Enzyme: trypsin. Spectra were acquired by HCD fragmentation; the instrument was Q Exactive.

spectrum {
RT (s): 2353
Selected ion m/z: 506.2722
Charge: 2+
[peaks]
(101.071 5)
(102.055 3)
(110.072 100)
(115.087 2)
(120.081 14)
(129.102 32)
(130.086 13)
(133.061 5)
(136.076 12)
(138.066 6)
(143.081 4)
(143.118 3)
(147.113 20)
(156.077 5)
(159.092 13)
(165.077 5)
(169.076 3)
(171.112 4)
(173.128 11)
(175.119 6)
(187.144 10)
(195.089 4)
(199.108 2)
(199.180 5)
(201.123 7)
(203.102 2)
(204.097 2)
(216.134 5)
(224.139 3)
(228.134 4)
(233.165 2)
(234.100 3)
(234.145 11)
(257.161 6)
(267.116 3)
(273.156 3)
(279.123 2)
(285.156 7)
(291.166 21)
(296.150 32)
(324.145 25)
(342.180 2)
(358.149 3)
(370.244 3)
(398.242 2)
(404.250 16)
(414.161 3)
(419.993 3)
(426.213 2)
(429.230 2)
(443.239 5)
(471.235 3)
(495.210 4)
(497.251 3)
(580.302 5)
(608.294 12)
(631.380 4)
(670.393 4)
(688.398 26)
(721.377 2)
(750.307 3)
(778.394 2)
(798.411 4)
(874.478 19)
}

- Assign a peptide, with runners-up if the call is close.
  * HWGGGILGSK [99%]

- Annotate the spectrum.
  110.072	immonium H
129.102	y1-H2O
130.086	y1-NH3
143.118	internal GI-CO
147.113	y1
159.092	immonium W
171.112	internal GI
216.134	y2-H2O
228.134	internal GGI
234.145	y2
273.156	y3-H2O
285.156	internal GGGI
291.166	y3
296.150	a2
324.145	b2
358.149	internal WGGG
404.250	y4
429.230	y9-NH3^2+
495.210	b5
580.302	a6
608.294	b6
631.380	y7
670.393	y8-H2O
688.398	y8
721.377	b7
778.394	b8
874.478	y9

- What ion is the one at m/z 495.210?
  For m/z 495.210, the assignment is b5: the first 5 residues (HWGGG), charge 1+.

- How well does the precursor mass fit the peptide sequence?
  m/z calculated: 506.2722. Resulting error: +0.1 ppm.